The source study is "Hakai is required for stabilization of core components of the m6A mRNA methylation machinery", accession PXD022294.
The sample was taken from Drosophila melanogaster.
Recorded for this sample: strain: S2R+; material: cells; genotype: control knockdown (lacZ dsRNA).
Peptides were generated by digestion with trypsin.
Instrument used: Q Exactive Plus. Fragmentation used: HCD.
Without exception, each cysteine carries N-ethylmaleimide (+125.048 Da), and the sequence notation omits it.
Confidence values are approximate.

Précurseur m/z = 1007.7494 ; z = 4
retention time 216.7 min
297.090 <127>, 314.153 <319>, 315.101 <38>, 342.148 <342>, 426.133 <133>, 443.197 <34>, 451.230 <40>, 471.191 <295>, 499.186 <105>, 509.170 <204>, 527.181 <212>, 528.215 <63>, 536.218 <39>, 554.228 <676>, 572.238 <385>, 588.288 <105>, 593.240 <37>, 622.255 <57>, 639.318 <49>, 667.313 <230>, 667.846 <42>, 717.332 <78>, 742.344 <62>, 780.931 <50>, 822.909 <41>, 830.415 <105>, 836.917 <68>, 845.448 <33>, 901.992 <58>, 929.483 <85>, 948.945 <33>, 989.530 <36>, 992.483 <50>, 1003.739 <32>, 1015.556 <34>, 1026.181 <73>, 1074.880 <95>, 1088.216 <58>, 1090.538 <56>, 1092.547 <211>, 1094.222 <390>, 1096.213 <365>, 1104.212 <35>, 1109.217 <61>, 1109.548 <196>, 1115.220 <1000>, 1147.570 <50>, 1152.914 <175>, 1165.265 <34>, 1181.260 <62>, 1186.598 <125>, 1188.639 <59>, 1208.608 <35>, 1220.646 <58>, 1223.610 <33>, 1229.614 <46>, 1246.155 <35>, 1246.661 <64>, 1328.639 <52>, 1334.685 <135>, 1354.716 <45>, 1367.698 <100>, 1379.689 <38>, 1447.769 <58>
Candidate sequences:
  CIETLGPNCLNEDAM[+15.9949]KQVLEIINKYVLEHFER, 0.99
Modifications: oxidation on M15
Monoisotopic mass: 4026.9529 Da
Precursor mass error: +3.9 ppm
Protein: FI07923p (Karybeta3, Q9VN44)
Protein's organism: Drosophila melanogaster
Neutral mass: 4026.968 Da
Order not fixed by the main ion series: C1-I2, P7-L10, N11-E12, A14-K16, Q17-V18, F30-R32
Annotated peaks:
| m/z | ion |
|---|---|
| 451.230 | y3 |
| 588.288 | y4 |
| 717.332 | y5 |
| 830.415 | y6 |
| 929.483 | y7 |
| 1092.547 | y8 |
| 1220.646 | y9 |
| 1334.685 | y10 |
| 667.846 | y10 2+ |
| 1447.769 | y11 |
| 780.931 | y12 2+ |
| 845.448 | y13 2+ |
| 901.992 | y14 2+ |
| 1015.556 | y16 2+ |
| 1188.639 | y19 2+ |
| 1246.155 | y20 2+ |
| 1367.698 | y22 2+ |
| 1096.213 | y26 3+ |
| 1115.220 | y27 3+ |
| 1152.914 | y28 3+ |
| 1186.598 | y29 3+ |
| 1229.614 | y30 3+ |
| 342.148 | b2 |
| 471.191 | b3 |
| 572.238 | b4 |
| 742.344 | b6 |
| 1147.570 | b28 3+ |
| 554.228 | b4-H2O |
| 667.313 | b5-H2O |
| 314.153 | a2 |
| 443.197 | a3 |
| 1246.661 | y20 2+ 13C |